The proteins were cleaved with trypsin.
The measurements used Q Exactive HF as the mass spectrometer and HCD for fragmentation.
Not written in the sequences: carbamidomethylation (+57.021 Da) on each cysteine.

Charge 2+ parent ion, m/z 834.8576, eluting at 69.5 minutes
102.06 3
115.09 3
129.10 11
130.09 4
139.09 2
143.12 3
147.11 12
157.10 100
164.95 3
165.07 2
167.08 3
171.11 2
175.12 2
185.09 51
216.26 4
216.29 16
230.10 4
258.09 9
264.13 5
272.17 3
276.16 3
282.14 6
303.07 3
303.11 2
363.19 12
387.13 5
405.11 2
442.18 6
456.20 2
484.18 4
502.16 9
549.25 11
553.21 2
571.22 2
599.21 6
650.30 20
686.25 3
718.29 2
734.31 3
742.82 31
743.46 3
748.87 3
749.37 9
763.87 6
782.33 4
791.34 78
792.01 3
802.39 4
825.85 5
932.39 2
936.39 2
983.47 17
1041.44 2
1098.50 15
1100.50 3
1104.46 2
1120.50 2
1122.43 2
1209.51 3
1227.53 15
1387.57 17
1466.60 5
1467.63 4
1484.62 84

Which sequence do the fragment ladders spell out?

The precursor sits at m/z 834.8576 with charge 2+, so the neutral mass is 1667.701 Da.

y series, read from the C-terminus, beginning at water plus a proton (19.018):
y1 147.11: +128.09 = K
y2 276.16: +129.05 = E
y3 363.19: +87.03 = S
y? 549.25: +186.06 = possibly W, or A + D, or E + G (order not shown)
y? 650.30: +101.05 = T
y? 749.37: +99.07 = V
y? 983.47: +234.10 = possibly A + Y, or F + S, or H + P (order not shown)
y? 1098.50: +115.03 = D
y? 1227.53: +129.03 = E
y? 1387.57: +160.04 = C(+57.02)
y? 1484.62: +97.05 = P
Remaining mass between the last y ion and MH+: 184.09 = possibly P + S (order not shown)

The b series is read from the N-terminus and starts from a proton (1.007):
b2 185.09: +184.08 = possibly P + S (order not shown)
b3 282.14: +97.05 = P
b4 442.18: +160.04 = C(+57.02)
b5 571.22: +129.04 = E
b6 686.25: +115.03 = D

Together the steps give [184.08]PCED[234.10]VT[186.06]SEK, with each open stretch written as its mass.

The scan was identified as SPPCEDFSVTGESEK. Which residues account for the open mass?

184.08: SP, 184.085 by calculation
234.10: FS, 234.100 by calculation
186.06: GE, 186.064 by calculation
Calculated mass 1667.698 Da; observed 1667.701 Da.

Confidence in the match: confident
Peaks accounted for:
147.11 y1
276.16 y2
363.19 y3
549.25 y5
650.30 y6
749.37 y7
983.47 y9
1098.50 y10
1227.53 y11
1387.57 y12
1484.62 y13
742.82 y13 2+
791.34 y14 2+
185.09 b2
282.14 b3
442.18 b4
571.22 b5
686.25 b6
129.10 y1-H2O
130.09 y1-NH3
1466.60 y13-H2O
782.33 y14-H2O 2+
167.08 b2-H2O
264.13 b3-H2O
553.21 b5-H2O
157.10 a2
825.85 precursor-H2O 2+
230.10 int(PC-CO)
258.09 int(PC)
387.13 int(PCE)
405.11 int(CED)
502.16 int(PCED)
599.21 int(PPCED)
102.06 E immonium